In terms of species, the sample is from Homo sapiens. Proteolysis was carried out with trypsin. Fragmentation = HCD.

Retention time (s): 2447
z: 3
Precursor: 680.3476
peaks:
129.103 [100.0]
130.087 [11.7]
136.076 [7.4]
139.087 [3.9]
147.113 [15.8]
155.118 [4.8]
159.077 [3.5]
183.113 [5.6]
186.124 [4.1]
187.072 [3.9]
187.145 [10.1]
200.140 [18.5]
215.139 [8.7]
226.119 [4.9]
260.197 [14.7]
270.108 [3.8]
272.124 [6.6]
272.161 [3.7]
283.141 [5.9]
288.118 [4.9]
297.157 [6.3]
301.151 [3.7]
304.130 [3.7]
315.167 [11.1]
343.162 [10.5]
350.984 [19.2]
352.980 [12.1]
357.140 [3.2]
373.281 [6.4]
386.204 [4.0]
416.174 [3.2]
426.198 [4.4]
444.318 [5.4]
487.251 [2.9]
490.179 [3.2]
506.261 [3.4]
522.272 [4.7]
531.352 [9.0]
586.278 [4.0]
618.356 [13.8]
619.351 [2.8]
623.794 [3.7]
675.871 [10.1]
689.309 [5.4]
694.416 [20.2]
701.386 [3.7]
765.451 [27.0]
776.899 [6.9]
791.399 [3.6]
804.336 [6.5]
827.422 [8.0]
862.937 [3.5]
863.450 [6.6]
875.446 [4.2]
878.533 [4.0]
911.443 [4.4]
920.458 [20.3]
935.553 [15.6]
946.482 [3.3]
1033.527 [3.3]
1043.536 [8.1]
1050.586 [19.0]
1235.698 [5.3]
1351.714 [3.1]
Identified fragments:
y1-H2O	129.10
y1-NH3	130.09
Imm-Y	136.08
y1	147.11
internal-SA	159.08
b2-NH3	183.11
internal-GK	186.12
internal-DA	187.07
y3(2+)	187.15
b2	200.14
y2	260.20
internal-DAT-H2O	270.11
internal-SAL	272.16
internal-DAT	288.12
b3-H2O	297.16
internal-N(deam)GK	301.15
b3	315.17
y3	373.28
b4	386.20
y4	444.32
b5	487.25
y5	531.35
y12(2+)	618.36
y13(2+)	675.87
b7	689.31
y6	694.42
y7	765.45
y15(2+)	776.90
b8	804.34
y16(2+)	827.42
y17(2+)	862.94
y8	878.53
y18-H2O(2+)	911.44
y18(2+)	920.46
y9	935.55
y10	1050.59
y12	1235.70
Peptide: AKDATSDN(deam)GKDGLAYSALLK
Estimated probability: 0.99
Other candidates: nothing close
Mods: deamidation on N8
Molecular formula: C87H143N23O33
Theoretical neutral mass: 2038.0219 Da
Precursor error: -0.4 ppm
Intensity explained: 74%
Backbone bonds with an ion: 16 of 19
From protein: Fizzy-related protein homolog (FZR1, Q9UM11)
Protein positions: 77-96
Protein's organism: Homo sapiens
Observed mass: 2038.021 Da